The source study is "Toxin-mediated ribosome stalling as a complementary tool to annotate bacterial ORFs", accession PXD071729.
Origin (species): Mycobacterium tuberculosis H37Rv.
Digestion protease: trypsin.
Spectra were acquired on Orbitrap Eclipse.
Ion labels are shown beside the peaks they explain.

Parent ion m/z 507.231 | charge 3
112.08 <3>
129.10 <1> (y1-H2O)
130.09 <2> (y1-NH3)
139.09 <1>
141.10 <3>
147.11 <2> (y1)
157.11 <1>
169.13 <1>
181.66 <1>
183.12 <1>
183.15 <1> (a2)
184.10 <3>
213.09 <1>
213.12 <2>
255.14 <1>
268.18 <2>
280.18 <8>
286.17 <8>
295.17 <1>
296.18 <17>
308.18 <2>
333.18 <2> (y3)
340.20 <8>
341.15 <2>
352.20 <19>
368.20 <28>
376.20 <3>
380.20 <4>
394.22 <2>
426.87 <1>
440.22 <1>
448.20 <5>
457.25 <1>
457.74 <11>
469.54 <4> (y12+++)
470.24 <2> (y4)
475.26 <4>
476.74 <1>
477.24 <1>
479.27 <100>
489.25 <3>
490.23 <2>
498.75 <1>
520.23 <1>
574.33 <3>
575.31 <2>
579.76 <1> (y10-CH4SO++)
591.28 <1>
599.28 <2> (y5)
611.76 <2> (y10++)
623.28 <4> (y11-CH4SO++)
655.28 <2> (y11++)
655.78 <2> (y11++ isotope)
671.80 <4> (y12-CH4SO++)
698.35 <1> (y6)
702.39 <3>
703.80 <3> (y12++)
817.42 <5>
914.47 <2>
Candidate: LPSTEM[Oxidation]M[Oxidation]VEHGEK 90%
PTMs: oxidation on M6 and oxidation on M7 | Formula: C62H102N16O24S2 | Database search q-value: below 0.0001 | Source protein: Hydroxymycolate synthase MmaA4 (mmaA4, Q79FX8) | Protein positions: 214-226 | Observed mass: 1518.671 Da | Order taken from the database: T4-M7, G11-E12